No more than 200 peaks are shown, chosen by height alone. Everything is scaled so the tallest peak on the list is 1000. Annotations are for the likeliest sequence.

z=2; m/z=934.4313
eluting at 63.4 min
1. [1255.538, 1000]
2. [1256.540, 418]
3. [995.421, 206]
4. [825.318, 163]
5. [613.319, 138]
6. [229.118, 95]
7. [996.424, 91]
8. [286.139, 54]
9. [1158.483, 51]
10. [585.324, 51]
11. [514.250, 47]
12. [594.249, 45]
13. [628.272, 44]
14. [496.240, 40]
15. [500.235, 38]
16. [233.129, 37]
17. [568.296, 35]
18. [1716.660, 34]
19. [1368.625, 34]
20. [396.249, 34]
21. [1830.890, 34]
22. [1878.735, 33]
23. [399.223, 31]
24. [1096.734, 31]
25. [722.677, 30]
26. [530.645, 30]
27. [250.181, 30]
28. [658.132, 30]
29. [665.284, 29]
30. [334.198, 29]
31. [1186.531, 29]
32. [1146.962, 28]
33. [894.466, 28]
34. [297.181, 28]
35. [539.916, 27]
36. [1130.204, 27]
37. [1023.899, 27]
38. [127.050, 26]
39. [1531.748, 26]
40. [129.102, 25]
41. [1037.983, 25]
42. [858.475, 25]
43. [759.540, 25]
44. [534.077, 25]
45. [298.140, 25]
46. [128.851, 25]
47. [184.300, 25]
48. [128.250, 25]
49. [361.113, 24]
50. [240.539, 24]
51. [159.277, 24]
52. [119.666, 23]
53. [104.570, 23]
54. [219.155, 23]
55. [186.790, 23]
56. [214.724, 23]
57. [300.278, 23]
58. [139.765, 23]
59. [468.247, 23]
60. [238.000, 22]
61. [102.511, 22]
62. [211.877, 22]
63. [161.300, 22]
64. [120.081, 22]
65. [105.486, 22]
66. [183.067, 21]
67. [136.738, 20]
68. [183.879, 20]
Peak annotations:
y5 594.249
y6 +A 665.284
y7 +C(cam) 825.318
y9 +GL 995.421
y10 +Y 1158.483
y11 +P 1255.538
y11++ 628.272
y12 +L 1368.625
b2 +LD 229.118
b5 +VN(deam)G 500.235
b6 +L 613.319
a6 585.324
internal-N(deam)GL 286.139
y9 13C 996.424
y11 13C 1256.540
Assignment: LDVN(deam)GLPYGLC(cam)AGC(cam)MAR
Confidence: 0.99
PTMs: deamidation on N4, carbamidomethylation on C11 and carbamidomethylation on C14
Formula: C78H126N22O25S3
Calculated mass: 1866.8427 Da
Explained intensity: 63%
Bonds covered: 8 of 16
Protein's organism: Homo sapiens
Observed mass: 1866.848 Da
Stretches of unproven order: L1-D2, V3-G5, G9-L10, G13-R17

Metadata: The specimen is from Homo sapiens. Conditions of this sample: strain: U2OS; material: cells; method: Q Exactive HF; fraction: F3. Digestion protease: trypsin. Which fragmentation method? HCD.